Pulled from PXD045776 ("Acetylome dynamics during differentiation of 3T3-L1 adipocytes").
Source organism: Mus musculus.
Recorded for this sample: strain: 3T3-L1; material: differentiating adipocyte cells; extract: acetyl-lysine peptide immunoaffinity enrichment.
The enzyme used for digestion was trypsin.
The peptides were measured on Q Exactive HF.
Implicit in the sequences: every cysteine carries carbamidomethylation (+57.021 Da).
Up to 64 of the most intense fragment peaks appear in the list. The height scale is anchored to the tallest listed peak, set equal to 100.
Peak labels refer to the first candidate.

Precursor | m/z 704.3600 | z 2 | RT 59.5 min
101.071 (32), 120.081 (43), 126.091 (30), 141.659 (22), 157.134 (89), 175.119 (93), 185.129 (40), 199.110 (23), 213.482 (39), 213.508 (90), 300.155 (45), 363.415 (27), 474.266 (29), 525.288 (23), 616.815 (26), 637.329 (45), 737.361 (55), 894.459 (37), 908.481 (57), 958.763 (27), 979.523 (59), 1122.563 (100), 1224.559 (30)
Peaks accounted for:
175.119,y1
474.266,y4
637.329,y5
908.481,y7
979.523,y8
185.129,b2
300.155,b3
157.134,a2
126.091,Imm-K(ac)-NH3
Likeliest peptide: ALDEATK(+42.01)YALDR
Reliability: 99%
PTMs: acetylation on K7
Elemental formula: C61H98N16O22
Monoisotopic mass: 1406.7042 Da
Matched intensity: 46%
Backbone bonds with an ion: 7 of 11
Protein match: Medium-chain specific acyl-CoA dehydrogenase, mitochondrial (Acadm, P45952)
Location: 295-306
Protein's organism: Mus musculus